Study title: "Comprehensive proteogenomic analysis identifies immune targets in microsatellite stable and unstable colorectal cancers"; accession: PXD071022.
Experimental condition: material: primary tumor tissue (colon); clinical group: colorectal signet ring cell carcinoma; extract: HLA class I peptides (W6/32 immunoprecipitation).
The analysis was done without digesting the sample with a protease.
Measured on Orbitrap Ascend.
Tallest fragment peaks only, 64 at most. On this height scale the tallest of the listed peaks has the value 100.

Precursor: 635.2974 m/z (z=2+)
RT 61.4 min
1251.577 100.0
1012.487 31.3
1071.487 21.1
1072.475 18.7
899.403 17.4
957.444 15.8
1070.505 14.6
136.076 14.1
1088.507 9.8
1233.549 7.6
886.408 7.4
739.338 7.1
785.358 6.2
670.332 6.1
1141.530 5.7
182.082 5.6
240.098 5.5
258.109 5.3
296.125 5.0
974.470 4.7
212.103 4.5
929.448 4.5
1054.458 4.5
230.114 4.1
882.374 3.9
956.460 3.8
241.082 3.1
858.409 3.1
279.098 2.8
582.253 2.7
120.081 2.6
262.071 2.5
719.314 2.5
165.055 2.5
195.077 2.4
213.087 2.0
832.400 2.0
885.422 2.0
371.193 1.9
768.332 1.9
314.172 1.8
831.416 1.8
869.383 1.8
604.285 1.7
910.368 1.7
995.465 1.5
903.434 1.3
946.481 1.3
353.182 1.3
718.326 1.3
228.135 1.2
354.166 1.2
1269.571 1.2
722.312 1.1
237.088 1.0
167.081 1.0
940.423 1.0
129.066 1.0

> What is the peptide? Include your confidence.
1. QELNDRFANY [99%]

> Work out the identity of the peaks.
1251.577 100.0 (?)
1012.487 31.3 (y8)
1071.487 21.1 (b9-NH3)
1072.475 18.7 (?)
899.403 17.4 (y7)
957.444 15.8 (b8-NH3)
1070.505 14.6 (b9-H2O)
136.076 14.1 (Y immonium)
1088.507 9.8 (b9)
1233.549 7.6 (?)
886.408 7.4 (b7-NH3)
739.338 7.1 (b6-NH3)
785.358 6.2 (y6)
670.332 6.1 (y5)
1141.530 5.7 (y9)
182.082 5.6 (y1)
240.098 5.5 (b2-H2O)
258.109 5.3 (b2)
296.125 5.0 (y2)
974.470 4.7 (b8)
212.103 4.5 (?)
929.448 4.5 (?)
1054.458 4.5 (?)
230.114 4.1 (a2)
882.374 3.9 (y7-NH3)
956.460 3.8 (b8-H2O)
241.082 3.1 (b2-NH3)
858.409 3.1 (?)
279.098 2.8 (y2-NH3)
582.253 2.7 (b5-H2O)
120.081 2.6 (F immonium)
262.071 2.5 (?)
719.314 2.5 (?)
165.055 2.5 (?)
195.077 2.4 (?)
213.087 2.0 (?)
832.400 2.0 (?)
885.422 2.0 (b7-H2O)
371.193 1.9 (b3)
768.332 1.9 (y6-NH3)
314.172 1.8 (?)
831.416 1.8 (?)
869.383 1.8 (?)
604.285 1.7 (?)
910.368 1.7 (?)
995.465 1.5 (y8-NH3)
903.434 1.3 (b7)
946.481 1.3 (a8)
353.182 1.3 (b3-H2O)
718.326 1.3 (?)
228.135 1.2 (int(LN))
354.166 1.2 (b3-NH3)
1269.571 1.2 (?)
722.312 1.1 (?)
237.088 1.0 (?)
167.081 1.0 (?)
940.423 1.0 (?)
129.066 1.0 (?)

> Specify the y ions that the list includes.
y1, y2, y5, y6, y7, y8 and y9.

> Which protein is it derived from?
Vimentin (VIM, P08670), residues 108 to 117; the same sequence is also encoded elsewhere (other genes: 1).

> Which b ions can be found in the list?
b2, b3, b7, b8 and b9.